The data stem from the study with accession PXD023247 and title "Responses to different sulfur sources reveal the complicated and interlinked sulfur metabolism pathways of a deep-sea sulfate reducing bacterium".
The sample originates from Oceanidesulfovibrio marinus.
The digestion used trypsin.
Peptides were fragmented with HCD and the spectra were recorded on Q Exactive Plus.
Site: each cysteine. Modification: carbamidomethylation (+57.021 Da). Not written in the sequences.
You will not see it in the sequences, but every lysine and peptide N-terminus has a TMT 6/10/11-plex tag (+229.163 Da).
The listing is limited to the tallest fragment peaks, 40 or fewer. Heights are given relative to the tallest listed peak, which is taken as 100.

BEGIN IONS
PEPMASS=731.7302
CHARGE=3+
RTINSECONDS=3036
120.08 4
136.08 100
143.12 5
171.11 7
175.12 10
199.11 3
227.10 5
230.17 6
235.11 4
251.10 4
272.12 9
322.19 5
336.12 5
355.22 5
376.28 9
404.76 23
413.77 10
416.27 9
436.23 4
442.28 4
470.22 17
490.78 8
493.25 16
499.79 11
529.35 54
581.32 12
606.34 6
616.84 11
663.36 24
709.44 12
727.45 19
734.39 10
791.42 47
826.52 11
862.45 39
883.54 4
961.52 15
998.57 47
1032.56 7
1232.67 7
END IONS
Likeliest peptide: SVLPTVGDYAVAGAGLGNFR (90%)
PTMs: only the fixed ones | Precursor error: -4.8 ppm | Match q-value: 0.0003 | Source protein: O-antigen ligase family protein (E8L03_20195, A0ABX6NN92) | Location: 376-395
Annotated peaks:
  175.12 y1
  322.19 y2
  436.23 y3
  493.25 y4
  606.34 y5
  663.36 y6
  734.39 y7
  791.42 y8
  862.45 y9
  961.52 y10
  1032.56 y11
  416.27 b2
  529.35 b3
  727.45 b5
  826.52 b6
  883.54 b7
  998.57 b8
  1232.67 b10
  709.44 b5-H2O
  143.12 internal AV-CO
  171.11 internal AV
  199.11 internal PT
  235.11 internal YA
  272.12 internal VGD
  336.12 internal GDY
  470.22 internal PTVGD
  120.08 F immonium
  136.08 Y immonium
  230.17 whole tag